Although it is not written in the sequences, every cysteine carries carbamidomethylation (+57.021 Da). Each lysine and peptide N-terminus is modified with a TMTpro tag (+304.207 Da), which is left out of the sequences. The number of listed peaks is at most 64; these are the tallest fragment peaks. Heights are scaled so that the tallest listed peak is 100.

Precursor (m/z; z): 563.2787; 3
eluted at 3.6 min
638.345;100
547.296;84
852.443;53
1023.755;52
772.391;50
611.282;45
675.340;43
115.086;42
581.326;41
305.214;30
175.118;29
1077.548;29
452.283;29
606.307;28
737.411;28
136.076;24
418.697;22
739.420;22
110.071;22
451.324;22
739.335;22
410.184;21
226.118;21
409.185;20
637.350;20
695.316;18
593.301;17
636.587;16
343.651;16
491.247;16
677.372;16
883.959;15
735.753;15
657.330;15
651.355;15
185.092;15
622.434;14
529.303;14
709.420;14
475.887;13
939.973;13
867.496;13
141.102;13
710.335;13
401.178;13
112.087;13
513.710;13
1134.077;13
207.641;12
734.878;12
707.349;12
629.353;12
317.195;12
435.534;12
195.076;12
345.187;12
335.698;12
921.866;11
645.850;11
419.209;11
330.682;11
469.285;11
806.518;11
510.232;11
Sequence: FEGVDPQTTSM[+15.9949]R
Probability: 99%
PTMs: oxidation on M11; Molecular formula: C65[13C]7H115N17[15N]2O25S; Precursor mass error: -3.8 ppm; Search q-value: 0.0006; Protein: Rab GDP dissociation inhibitor alpha (GDI1, P31150); Position in protein: 158-169; Species: Homo sapiens; Precursor neutral mass: 1686.814 Da
Ion assignments:
638.345;100 [b3]
547.296;84 [unknown]
852.443;53 [b5]
1023.755;52 [unknown]
772.391;50 [y7-CH4SO]
611.282;45 [y5]
675.340;43 [y6-CH4SO]
115.086;42 [unknown]
581.326;41 [b2]
305.214;30 [intact tag]
175.118;29 [y1]
1077.548;29 [b7]
452.283;29 [b1]
606.307;28 [unknown]
737.411;28 [b4]
136.076;24 [unknown]
418.697;22 [y7²⁺]
739.420;22 [unknown]
110.071;22 [unknown]
451.324;22 [unknown]
739.335;22 [y6]
410.184;21 [y7-NH3²⁺]
226.118;21 [unknown]
409.185;20 [y3]
637.350;20 [unknown]
695.316;18 [unknown]
593.301;17 [unknown]
636.587;16 [unknown]
343.651;16 [unknown]
491.247;16 [unknown]
677.372;16 [unknown]
883.959;15 [unknown]
735.753;15 [unknown]
657.330;15 [unknown]
651.355;15 [unknown]
185.092;15 [unknown]
622.434;14 [unknown]
529.303;14 [unknown]
709.420;14 [a4]
475.887;13 [unknown]
939.973;13 [unknown]
867.496;13 [unknown]
141.102;13 [unknown]
710.335;13 [unknown]
401.178;13 [unknown]
112.087;13 [immonium R-NH3]
513.710;13 [unknown]
1134.077;13 [unknown]
207.641;12 [unknown]
734.878;12 [unknown]
707.349;12 [unknown]
629.353;12 [unknown]
317.195;12 [unknown]
435.534;12 [unknown]
195.076;12 [unknown]
345.187;12 [y3-CH4SO]
335.698;12 [unknown]
921.866;11 [unknown]
645.850;11 [unknown]
419.209;11 [unknown]
330.682;11 [unknown]
469.285;11 [unknown]
806.518;11 [unknown]
510.232;11 [y4]

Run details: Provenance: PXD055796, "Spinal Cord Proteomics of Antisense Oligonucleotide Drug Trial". Organism(s): Homo sapiens. Conditions of this sample: run type: fraction series; material: spinal cord tissue; extract: high-pH reversed-phase peptide fraction; fraction: 56. Peptides were generated by digestion with trypsin. Recorded with HCD fragmentation (instrument: Orbitrap Astral).